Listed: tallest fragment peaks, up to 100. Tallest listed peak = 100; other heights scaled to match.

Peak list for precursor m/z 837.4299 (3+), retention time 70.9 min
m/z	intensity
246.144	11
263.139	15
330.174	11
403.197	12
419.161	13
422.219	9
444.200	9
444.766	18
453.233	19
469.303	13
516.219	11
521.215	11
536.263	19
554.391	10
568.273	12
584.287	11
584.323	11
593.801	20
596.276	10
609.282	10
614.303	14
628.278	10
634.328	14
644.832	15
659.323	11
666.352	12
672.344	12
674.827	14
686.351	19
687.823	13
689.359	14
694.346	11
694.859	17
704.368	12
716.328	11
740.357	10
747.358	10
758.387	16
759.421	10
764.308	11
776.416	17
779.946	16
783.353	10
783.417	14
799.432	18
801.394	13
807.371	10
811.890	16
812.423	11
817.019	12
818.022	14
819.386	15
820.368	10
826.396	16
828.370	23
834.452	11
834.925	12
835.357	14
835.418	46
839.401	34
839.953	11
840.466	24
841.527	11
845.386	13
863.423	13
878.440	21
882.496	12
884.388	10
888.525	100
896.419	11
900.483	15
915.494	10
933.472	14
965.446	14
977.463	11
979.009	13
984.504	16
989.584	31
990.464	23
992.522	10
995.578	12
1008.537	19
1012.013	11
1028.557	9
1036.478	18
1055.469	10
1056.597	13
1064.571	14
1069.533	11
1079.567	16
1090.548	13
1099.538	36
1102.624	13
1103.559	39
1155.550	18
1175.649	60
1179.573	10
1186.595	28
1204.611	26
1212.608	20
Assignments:
y7	888.525
y10	1175.649
b9	1103.559
y8	989.584
b10-H2O	1186.595
b10	1204.611
b8	990.464
b10-H2O^2	593.801
y7^2	444.766
b14^2	811.890
y11-H2O^2	644.832
b17-NH3^2	965.446
b12-H2O^2	687.823
int. TMGE	419.161
y12^2	704.368
b11-H2O^2	659.323
b4	516.219
y16-H2O^2	915.494
Sequences that fit:
1. YSQHFVDLLTMGETPVQYLLR - 0.90
Molecular formula: C115H176N28O33S; Intensity explained: 28%; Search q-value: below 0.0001; Observed mass: 2509.268 Da

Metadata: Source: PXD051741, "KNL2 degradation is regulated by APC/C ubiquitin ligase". Sample organism: Arabidopsis thaliana. The sample: extract: IgG bead affinity purification, in-gel tryptic digest. Digestion protease: trypsin. For these measurements the instrument was maXis.